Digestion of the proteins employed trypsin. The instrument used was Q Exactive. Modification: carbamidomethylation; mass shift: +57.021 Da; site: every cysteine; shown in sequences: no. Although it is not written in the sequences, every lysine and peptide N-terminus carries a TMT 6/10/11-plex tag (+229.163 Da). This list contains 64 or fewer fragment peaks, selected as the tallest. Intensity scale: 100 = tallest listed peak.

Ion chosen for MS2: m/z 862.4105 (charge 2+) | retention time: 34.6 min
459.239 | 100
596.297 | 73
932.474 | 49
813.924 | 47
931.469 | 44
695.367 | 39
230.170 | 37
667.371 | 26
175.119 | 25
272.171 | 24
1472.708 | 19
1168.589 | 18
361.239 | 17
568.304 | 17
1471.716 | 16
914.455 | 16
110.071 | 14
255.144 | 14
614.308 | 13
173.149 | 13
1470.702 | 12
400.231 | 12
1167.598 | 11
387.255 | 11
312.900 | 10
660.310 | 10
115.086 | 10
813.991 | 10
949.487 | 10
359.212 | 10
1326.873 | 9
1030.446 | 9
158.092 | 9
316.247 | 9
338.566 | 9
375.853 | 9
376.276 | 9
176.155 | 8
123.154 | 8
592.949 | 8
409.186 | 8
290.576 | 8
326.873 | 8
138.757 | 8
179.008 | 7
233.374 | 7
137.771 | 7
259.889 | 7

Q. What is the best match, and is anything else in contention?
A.
- GGDHVPVS(ph)HEQPR, 99%

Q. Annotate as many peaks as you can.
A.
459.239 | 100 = b3
596.297 | 73 = b4
932.474 | 49 = y8-98 iso1
813.924 | 47 = ?
931.469 | 44 = y8-98
695.367 | 39 = b5
230.170 | 37 = tag ion
667.371 | 26 = a5
175.119 | 25 = y1
272.171 | 24 = y2
1472.708 | 19 = ?
1168.589 | 18 = ?
361.239 | 17 = ?
568.304 | 17 = a4
1471.716 | 16 = ?
914.455 | 16 = ?
110.071 | 14 = immonium H
255.144 | 14 = y2-17
614.308 | 13 = ?
173.149 | 13 = ?
1470.702 | 12 = ?
400.231 | 12 = y3
1167.598 | 11 = y10-98
387.255 | 11 = ?
312.900 | 10 = ?
660.310 | 10 = ?
115.086 | 10 = ?
813.991 | 10 = ?
949.487 | 10 = ?
359.212 | 10 = ?
1326.873 | 9 = ?
1030.446 | 9 = ?
158.092 | 9 = y1-17
316.247 | 9 = ?
338.566 | 9 = ?
375.853 | 9 = ?
376.276 | 9 = ?
176.155 | 8 = ?
123.154 | 8 = ?
592.949 | 8 = ?
409.186 | 8 = ?
290.576 | 8 = ?
326.873 | 8 = ?
138.757 | 8 = ?
179.008 | 7 = ?
233.374 | 7 = ?
137.771 | 7 = ?
259.889 | 7 = ?

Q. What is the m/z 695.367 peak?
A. The ion at m/z 695.367 is b5, corresponding to the first 5 residues (GGDHV), charge 1+.